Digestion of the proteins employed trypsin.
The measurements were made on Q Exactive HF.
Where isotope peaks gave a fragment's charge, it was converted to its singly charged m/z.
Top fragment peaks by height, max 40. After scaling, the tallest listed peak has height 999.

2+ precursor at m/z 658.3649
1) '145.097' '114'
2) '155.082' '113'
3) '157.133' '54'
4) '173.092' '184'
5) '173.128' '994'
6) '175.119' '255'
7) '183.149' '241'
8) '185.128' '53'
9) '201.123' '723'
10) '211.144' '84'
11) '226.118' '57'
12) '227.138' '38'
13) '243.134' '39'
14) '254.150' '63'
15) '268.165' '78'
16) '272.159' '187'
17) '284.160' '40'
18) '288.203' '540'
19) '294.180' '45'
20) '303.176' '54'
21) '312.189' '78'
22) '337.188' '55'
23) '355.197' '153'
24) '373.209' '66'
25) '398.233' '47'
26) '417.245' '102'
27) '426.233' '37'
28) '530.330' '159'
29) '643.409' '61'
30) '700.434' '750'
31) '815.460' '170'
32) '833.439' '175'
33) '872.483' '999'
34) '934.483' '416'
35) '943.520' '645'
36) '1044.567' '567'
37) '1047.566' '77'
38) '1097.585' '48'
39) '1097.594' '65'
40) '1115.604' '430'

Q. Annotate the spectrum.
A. y1 175.119, y2 288.203, y3 417.245, y4 530.330, y5 643.409, y6 700.434, y7 815.460, y8 872.483, y9 943.520, y10 1044.567, y11 1115.604, b2 201.123, b3 272.159, b4 373.209, y11-H2O 1097.594, b3-H2O 254.150, b4-H2O 355.197, b5-H2O 426.233, a2 173.128, int AT-CO 145.097, int AT-H2O 155.082, int LA-CO 157.133, int AT 173.092, int LA 185.128, int IE 243.134

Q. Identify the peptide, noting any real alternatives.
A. SLATAGDGLIELR - confident, 99%